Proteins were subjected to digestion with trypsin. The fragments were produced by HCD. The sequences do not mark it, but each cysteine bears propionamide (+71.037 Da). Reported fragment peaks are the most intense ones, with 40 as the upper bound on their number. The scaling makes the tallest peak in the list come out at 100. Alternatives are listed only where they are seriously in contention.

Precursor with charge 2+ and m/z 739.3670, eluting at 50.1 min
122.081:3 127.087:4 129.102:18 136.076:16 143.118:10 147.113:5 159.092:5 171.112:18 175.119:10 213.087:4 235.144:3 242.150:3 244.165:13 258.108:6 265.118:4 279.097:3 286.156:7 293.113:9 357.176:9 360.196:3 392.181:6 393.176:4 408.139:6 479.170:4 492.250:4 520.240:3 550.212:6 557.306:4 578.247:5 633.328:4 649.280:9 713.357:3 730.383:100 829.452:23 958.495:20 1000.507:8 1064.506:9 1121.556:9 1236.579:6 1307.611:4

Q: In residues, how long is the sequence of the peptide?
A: 14 amino acid residues.

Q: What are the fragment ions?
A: y7 at 730.383, y8 at 829.452, y9 at 958.495, b2 at 171.112, imm(Y) at 136.076, a2 at 143.118, y1 at 175.119, y10 at 1121.556, b4 at 357.176, b6 at 649.280, internal YE at 293.113, internal AAD at 258.108, y11 at 1236.579, internal YEV at 392.181, internal DYE at 408.139, y12 at 1307.611, y6 at 633.328, internal YE-28 at 265.118, b3 at 242.150, internal DY at 279.097, y7-17 at 713.357, b5 at 520.240, y3 at 360.196

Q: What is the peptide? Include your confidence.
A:
- VAADYEVPSSVNAR - 99%

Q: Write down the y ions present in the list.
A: y1, y3, y6, y7, y8, y9, y10, y11 and y12.

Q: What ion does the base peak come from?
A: For m/z 730.383, the assignment is y7: the last 7 residues (PSSVNAR), charge 1+.

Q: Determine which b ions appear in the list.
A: b2, b3, b4, b5 and b6.